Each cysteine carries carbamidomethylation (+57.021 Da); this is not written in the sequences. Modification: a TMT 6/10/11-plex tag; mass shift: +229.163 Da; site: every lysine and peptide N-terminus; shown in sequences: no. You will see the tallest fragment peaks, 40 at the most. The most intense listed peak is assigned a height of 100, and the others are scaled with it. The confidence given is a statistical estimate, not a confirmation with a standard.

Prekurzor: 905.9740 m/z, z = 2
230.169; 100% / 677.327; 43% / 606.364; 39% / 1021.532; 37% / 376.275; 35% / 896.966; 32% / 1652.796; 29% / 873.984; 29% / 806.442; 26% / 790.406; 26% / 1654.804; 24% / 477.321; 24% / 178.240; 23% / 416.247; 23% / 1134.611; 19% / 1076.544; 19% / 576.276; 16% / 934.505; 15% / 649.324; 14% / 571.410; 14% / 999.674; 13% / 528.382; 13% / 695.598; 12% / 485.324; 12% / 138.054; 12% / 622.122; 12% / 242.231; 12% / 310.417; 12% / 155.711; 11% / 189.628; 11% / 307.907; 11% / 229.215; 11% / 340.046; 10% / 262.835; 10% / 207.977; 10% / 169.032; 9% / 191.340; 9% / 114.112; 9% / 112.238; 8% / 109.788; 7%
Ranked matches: {"WCTISQAEETK": "99%"}
PTMs: only the fixed ones; Elemental formula: C73[13C]8H129N17[15N]2O25S; Calculated monoisotopic mass: 1809.9337 Da; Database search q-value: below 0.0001; Protein: Lactotransferrin (LTF, A0ABI7ZHK1); Residues: 27-37; Precursor neutral mass: 1809.933 Da; Order taken from the database: none
Ion assignments:
| m/z | ion |
|---|---|
| 230.17 | whole tag |
| 376.28 | y1 |
| 416.25 | b1 |
| 477.32 | y2 |
| 576.28 | b2 |
| 606.36 | y3 |
| 649.32 | a3 |
| 677.33 | b3 |
| 790.41 | b4 |
| 806.44 | y5 |
| 896.97 | parent-H2O++ |
| 934.51 | y6 |
| 1021.53 | y7 |
| 1076.54 | b7 |
| 1134.61 | y8 |

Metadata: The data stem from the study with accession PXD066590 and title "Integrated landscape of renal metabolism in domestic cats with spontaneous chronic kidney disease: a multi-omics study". Species: Felis catus. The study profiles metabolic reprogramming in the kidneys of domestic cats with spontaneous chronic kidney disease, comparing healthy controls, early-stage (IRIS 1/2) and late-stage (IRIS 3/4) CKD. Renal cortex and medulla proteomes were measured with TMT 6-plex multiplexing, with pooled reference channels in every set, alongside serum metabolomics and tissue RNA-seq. Experimental condition: material: kidney cortex. Enzyme used for proteolysis: trypsin. Recorded on Orbitrap Fusion Lumos.